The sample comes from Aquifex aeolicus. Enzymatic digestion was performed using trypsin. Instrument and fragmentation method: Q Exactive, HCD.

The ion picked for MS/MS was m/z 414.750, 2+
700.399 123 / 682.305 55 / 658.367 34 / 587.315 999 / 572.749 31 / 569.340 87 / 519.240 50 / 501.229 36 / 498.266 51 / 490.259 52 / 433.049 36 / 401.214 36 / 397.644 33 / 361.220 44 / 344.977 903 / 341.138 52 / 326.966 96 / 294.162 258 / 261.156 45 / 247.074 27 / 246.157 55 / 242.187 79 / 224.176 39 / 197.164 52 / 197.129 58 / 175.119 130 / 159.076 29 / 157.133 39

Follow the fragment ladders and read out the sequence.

With a charge of 2+, the precursor at m/z 414.750 amounts to 827.485 Da as a neutral molecule.

y ladder, starting at 19.018 for water plus a proton, read from the C-terminus:
y1 175.119: +156.101 = R
y3 361.220: +186.101 = a gap (could be S + V, in either order)
y4 490.259: +129.039 = E
y5 587.315: +97.056 = P
y6 700.399: +113.084 = L/I
End of the y ladder to MH+: 128.09 = K

The steps fix KLPE(186.101 Da)R, where a mass stands for residues that they leave open. Leu and Ile weigh the same, so both are written L.

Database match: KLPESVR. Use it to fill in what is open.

SV weighs 186.100, for the gap of 186.101.
Total: 827.487 Da calculated, 827.485 Da from the precursor.

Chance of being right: 99%
Annotation:
175.119: y1
224.176: b2-18
242.187: b2
294.162: y5^2
361.220: y3
490.259: y4
587.315: y5
700.399: y6